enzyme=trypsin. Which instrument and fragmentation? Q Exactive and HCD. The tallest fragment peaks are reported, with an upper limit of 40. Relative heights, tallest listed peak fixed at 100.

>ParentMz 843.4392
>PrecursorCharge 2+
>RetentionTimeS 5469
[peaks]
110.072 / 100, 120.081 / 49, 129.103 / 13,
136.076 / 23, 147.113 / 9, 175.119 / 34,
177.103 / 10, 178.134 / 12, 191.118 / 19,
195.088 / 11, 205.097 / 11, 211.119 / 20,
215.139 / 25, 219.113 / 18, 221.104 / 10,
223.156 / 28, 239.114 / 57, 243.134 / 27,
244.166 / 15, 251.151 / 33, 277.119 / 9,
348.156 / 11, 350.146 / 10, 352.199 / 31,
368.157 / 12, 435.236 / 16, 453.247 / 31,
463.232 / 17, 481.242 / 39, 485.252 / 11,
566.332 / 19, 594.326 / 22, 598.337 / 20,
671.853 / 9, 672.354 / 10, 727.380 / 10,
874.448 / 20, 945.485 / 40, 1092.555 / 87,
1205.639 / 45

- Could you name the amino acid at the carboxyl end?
  R, that is, arginine.

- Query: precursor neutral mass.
  By the relation M = (m/z − 1.00728) × 2, M is 1684.864 Da.

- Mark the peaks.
  175.119: y1 +R
485.252: y3 +YF
598.337: y4 +I
727.380: y5 +E
874.448: y6 +F
945.485: y7 +A
1092.555: y8 +F
1205.639: y9 +L
671.853: y10++ +H
243.134: b2 +IE
481.242: b4 +TH
594.326: b5 +L
463.232: b4-H2O
215.139: a2
453.247: a4
566.332: a5
191.118: FA-CO internal
211.119: TH-CO internal
219.113: FA internal
221.104: TH-H2O internal
223.156: HL-CO internal
239.114: TH internal
251.151: HL internal
277.119: FE internal
348.156: AFE internal
350.146: ETH-H2O internal
352.199: THL internal
368.157: ETH internal
110.072: immonium H
120.081: immonium F
136.076: immonium Y
672.354: y10++ isotope

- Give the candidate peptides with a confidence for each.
  #1 IETHLFAFEIYFR [very high]

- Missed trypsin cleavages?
  None were missed.

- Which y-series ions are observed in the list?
  y1, y3, y4, y5, y6, y7, y8, y9 and y10.

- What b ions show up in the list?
  b2, b4 and b5.